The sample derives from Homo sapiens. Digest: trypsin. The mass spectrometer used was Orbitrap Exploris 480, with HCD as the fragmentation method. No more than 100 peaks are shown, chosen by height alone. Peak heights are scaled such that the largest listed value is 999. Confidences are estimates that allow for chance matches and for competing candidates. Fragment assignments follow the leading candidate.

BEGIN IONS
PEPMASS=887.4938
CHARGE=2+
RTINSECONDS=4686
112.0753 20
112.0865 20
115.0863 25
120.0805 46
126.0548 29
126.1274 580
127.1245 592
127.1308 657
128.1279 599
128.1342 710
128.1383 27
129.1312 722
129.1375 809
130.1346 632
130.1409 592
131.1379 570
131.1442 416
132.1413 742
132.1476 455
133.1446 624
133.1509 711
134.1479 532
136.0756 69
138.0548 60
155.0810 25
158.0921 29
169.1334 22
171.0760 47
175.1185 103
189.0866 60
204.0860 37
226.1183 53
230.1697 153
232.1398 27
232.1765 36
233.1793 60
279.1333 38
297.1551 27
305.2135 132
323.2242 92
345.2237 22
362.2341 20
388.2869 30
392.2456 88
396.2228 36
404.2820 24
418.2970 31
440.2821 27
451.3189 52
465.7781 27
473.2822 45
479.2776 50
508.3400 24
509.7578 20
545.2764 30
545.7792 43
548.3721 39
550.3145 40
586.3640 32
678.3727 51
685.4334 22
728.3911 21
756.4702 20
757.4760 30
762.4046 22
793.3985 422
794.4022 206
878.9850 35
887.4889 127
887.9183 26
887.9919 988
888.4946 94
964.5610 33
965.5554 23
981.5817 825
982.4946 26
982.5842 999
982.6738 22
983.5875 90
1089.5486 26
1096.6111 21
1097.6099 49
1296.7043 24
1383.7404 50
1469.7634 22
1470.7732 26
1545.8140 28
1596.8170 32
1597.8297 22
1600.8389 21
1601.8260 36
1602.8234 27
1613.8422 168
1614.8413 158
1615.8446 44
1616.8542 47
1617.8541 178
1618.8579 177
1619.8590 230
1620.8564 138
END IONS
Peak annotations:
* 112.0865 = Imm-R-NH3
* 126.1274 = reporter
* 127.1245 = reporter
* 127.1308 = reporter
* 128.1279 = reporter
* 128.1342 = reporter
* 128.1383 = reporter
* 129.1312 = reporter
* 129.1375 = reporter
* 130.1346 = reporter
* 130.1409 = reporter
* 131.1379 = reporter
* 131.1442 = reporter
* 132.1413 = reporter
* 132.1476 = reporter
* 133.1446 = reporter
* 133.1509 = reporter
* 134.1479 = reporter
* 158.0921 = y1-NH3
* 175.1185 = y1
* 232.1398 = y2
* 297.1551 = int PQA
* 305.2135 = tag ion
* 345.2237 = y3
* 392.2456 = b1
* 396.2228 = int PQAV
* 473.2822 = y5
* 479.2776 = b2
* 550.3145 = b3
* 586.3640 = y6
* 678.3727 = b4
* 685.4334 = y7
* 756.4702 = y8
* 793.3985 = b5
* 794.4022 = b5 iso1
* 878.9850 = parent-NH3^2
* 887.4889 = parent^2
* 964.5610 = y10-NH3
* 981.5817 = y10
* 982.5842 = y10 iso1
* 983.5875 = y10 iso2
* 1089.5486 = b8
* 1096.6111 = y11
Suggested sequence: [TMTpro]-SSAQDPQAVLGALGR
How sure: firm
Runners-up: none close
PTMs: a TMTpro tag on the N-terminus | Explained intensity: 77% | Source protein: Valine--tRNA ligase (VARS1, P26640) | Location: 123-137 | Protein's organism: Homo sapiens | Precursor neutral mass: 1772.973 Da | Residues the ladder does not order: P6-Q7, G11-A12